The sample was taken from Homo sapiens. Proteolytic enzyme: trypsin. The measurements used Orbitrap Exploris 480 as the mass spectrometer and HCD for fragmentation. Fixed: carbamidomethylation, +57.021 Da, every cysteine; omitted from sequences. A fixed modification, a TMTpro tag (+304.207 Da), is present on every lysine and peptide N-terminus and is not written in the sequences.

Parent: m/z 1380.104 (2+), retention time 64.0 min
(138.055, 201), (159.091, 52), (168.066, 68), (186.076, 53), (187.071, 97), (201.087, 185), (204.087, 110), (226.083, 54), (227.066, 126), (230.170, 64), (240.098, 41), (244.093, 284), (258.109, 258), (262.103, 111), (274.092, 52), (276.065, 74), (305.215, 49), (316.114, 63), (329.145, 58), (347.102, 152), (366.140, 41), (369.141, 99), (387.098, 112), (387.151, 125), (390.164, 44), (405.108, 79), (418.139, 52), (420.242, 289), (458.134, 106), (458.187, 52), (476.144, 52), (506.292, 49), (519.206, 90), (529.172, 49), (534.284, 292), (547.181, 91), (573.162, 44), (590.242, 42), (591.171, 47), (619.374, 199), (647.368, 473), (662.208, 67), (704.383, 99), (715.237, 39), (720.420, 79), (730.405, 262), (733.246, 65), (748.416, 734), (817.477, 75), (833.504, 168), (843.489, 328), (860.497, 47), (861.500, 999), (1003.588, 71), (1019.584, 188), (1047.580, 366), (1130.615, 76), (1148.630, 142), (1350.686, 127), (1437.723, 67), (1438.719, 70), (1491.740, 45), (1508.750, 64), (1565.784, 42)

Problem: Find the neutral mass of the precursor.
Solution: 2758.193 Da, i.e. (m/z − 1.00728) × 2.

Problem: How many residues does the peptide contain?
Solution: The peptide has 23 residues.

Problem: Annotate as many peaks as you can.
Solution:
262.103	y2 +EN
390.164	y4 +GA
519.206	y5 +E
590.242	y6 +A
420.242	b1 +D
534.284	b2 +N
647.368	b3 +L
748.416	b4 +T
861.500	b5 +L
1047.580	b6 +W
1148.630	b7 +T
1350.686	b9 +SD
1437.723	b10 +S
1508.750	b11 +A
1565.784	b12 +G
244.093	y2-18
316.114	y3-17
730.405	b4-18
843.489	b5-18
1130.615	b7-18
1491.740	b11-17
506.292	a2
619.374	a3
720.420	a4
833.504	a5
1019.584	a6
187.071	int. GE
201.087	int. AE
240.098	int. AGE-18
258.109	int. AGE
276.065	int. CD
329.145	int. AAEG
347.102	int. CDA
387.098	int. ECD-18
387.151	int. AGEE
405.108	int. ECD
418.139	int. CDAA
476.144	int. GEEC
159.091	imm. W
305.215	tag ion
1438.719	b10+i

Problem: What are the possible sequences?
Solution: DNLTLWTSDSAGEECDAAEGAEN
Confidence in the match: high, 99%
Alternative assignments: none found

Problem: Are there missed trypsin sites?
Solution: No missed sites.

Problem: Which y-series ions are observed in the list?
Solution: y2, y4, y5 and y6.